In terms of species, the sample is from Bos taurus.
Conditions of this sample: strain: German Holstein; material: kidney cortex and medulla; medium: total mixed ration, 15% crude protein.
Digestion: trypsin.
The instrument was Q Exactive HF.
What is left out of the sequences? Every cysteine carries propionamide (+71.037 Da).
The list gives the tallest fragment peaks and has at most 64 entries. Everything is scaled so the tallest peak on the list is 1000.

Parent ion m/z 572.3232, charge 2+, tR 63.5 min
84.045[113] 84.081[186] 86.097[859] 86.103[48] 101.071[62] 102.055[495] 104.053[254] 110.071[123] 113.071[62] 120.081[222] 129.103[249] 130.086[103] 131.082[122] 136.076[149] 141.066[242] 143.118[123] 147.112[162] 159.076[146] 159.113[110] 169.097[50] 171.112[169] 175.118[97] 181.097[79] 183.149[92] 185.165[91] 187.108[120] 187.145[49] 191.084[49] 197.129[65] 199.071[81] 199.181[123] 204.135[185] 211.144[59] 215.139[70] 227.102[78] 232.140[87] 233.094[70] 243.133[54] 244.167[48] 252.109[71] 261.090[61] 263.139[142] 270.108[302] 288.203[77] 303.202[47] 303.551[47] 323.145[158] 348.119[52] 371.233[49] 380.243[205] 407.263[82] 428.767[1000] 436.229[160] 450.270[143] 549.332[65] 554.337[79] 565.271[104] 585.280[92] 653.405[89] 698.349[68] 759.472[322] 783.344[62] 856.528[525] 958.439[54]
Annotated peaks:
147.11 → y1
204.14 → y2
303.20 → y3
450.27 → y4
549.33 → y5
759.47 → y7
380.24 → y7 2+
856.53 → y8
428.77 → y8 2+
159.08 → b2
129.10 → y1-H2O
130.09 → y1-NH3
187.11 → y2-NH3
141.07 → b2-H2O
270.11 → b3-H2O
131.08 → a2
183.15 → int(PL-CO)
211.14 → int(PL)
227.10 → int(EP)
407.26 → int(PPLV)
554.34 → int(PPLVF)
653.41 → int(PPLVFV)
84.05 → imm E-H2O
84.08 → imm K-NH3
86.10 → imm L/I
102.06 → imm E
120.08 → imm F
Leading candidate: ASEPPLVFVGK
Assignment confidence: confident
Mods: none | Precursor error: -1.5 ppm | Share of listed intensity explained: 66% | Bond coverage: 8 of 10 | Species: Bos taurus | Measured neutral mass: 1142.632 Da | Cleavage: one end was not made by the enzyme | Order taken from the database: A1-S2, P5-L6